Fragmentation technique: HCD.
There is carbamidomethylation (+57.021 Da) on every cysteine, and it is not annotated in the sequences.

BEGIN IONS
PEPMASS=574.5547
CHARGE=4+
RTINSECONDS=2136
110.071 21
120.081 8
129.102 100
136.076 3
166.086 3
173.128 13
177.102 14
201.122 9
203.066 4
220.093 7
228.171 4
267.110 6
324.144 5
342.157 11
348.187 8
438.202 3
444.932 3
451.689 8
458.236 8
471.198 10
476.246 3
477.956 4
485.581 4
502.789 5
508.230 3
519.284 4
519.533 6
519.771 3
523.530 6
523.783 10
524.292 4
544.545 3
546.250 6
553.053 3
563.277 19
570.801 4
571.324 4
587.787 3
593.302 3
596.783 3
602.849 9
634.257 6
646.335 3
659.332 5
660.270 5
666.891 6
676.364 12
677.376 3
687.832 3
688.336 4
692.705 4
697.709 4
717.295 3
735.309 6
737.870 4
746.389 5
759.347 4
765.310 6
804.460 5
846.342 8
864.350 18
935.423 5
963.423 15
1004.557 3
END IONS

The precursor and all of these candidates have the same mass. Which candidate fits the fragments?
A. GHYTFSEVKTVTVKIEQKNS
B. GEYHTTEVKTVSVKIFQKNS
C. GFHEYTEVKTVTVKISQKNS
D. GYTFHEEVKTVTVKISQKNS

Pick C, GFHEYTEVKTVTVKISQKNS.

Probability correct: 0.99
Matched peaks: 110.071 (Imm-H), 120.081 (Imm-F), 136.076 (Imm-Y), 166.086 (y3-NH3++), 173.128 (internal-TV-CO), 177.102 (a2), 201.122 (internal-TV), 203.066 (y2-NH3), 220.093 (y2), 228.171 (internal-VK), 267.110 (internal-HE), 324.144 (b3-H2O), 342.157 (b3), 348.187 (y3), 444.932 (y12+++), 458.236 (y4-H2O), 471.198 (b4), 476.246 (y4), 477.956 (y13+++), 502.789 (y9++), 523.530 (y18++++), 523.783 (y18++++ M+1), 546.250 (y5-NH3), 563.277 (y5), 587.787 (b10-H2O++), 596.783 (b10++), 602.849 (y11++), 634.257 (b5), 659.332 (y6-NH3), 666.891 (y12++), 676.364 (y6), 687.832 (b12-H2O++), 688.336 (b12-NH3++), 692.705 (b18+++), 697.709 (y18+++), 717.295 (b6-H2O), 735.309 (b6), 737.870 (b13-NH3++), 746.389 (b13++), 804.460 (y7), 846.342 (b7-H2O), 864.350 (b7), 935.423 (a8), 963.423 (b8), 1004.557 (y9)